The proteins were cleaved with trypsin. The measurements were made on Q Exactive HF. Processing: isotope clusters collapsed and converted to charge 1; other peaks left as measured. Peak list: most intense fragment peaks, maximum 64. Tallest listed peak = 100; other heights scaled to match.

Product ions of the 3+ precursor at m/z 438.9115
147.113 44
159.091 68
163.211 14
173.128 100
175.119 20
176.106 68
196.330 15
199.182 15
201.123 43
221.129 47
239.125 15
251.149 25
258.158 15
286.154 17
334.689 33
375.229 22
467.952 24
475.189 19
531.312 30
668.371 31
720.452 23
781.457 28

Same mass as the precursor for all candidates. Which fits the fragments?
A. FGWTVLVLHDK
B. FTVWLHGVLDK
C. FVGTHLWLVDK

FTVWLHGVLDK, listed as B.

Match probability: 99%
Fragment assignments: 147.11 -> y1, 159.09 -> Imm-W, 173.13 -> internal TV-CO, 201.12 -> internal TV, 221.13 -> a2, 251.15 -> internal LH, 258.16 -> internal VW-CO, 286.15 -> internal VW, 334.69 -> y6 2+, 375.23 -> y3, 531.31 -> y5, 668.37 -> y6, 781.46 -> y7